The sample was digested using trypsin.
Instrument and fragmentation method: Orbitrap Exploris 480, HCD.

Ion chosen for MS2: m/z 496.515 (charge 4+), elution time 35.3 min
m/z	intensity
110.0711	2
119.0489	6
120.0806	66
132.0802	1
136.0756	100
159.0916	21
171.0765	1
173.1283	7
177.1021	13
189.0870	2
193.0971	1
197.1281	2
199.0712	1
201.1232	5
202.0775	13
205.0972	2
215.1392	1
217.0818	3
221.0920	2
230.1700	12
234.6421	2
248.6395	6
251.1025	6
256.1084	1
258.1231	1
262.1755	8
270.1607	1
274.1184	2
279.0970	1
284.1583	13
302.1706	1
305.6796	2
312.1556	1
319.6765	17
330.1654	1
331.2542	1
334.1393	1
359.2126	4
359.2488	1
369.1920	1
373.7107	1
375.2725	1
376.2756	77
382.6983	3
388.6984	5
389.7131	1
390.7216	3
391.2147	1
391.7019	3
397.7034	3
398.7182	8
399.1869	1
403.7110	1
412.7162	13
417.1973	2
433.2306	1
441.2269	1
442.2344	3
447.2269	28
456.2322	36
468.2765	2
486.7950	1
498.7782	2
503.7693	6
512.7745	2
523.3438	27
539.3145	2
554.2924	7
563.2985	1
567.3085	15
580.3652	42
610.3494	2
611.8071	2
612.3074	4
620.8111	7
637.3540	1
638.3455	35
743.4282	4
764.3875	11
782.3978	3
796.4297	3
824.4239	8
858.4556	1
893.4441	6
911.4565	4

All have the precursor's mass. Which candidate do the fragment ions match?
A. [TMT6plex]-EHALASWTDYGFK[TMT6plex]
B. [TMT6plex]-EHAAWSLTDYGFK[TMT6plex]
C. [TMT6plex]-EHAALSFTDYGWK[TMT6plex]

Answer: B, [TMT6plex]-EHAAWSLTDYGFK[TMT6plex].

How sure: 99%
Fragment matches: 136.0756 is imm(Y); 376.2756 is y1+; 120.0806 is imm(F); 580.3652 is y3+; 456.2322 is b6++; 638.3455 is b4+; 447.2269 is b6-H2O++; 523.3438 is y2+; 159.0916 is imm(W); 319.6765 is b4++; 567.3085 is b3+; 284.1583 is b3++; 412.7162 is b5++; 177.1021 is int. GF-CO; 230.1700 is cleaved tag; 262.1755 is y2++; 824.4239 is b5+; 554.2924 is b8-H2O++; 620.8111 is b9++; 173.1283 is int. SL-CO; 248.6395 is b2++; 503.7693 is b7-H2O++; 251.1025 is int. DY-CO; 893.4441 is b6-H2O+; 201.1232 is int. SL; 911.4565 is b6+; 743.4282 is y4+; 359.2126 is b1+; 796.4297 is a5+; 217.0818 is int. TD; 512.7745 is b7++; 274.1184 is int. WS; 110.0711 is imm(H); 610.3494 is a4+; 611.8071 is b9-H2O++; 417.1973 is int. SLTD; 468.2765 is a2+; 539.3145 is a3+; 197.1281 is int. LT-H2O; 221.0920 is int. YG; 189.0870 is int. TD-CO; 205.0972 is int. GF; 256.1084 is int. WS-H2O; 563.2985 is b8++; 330.1654 is int. LTD; 403.7110 is b5-H2O++; 258.1231 is int. AW; 858.4556 is y5+; 359.2488 is y1-NH3+; 193.0971 is int. YG-CO; 312.1556 is int. LTD-H2O; 279.0970 is int. DY; 302.1706 is int. SLT; 199.0712 is int. TD-H2O; 215.1392 is int. LT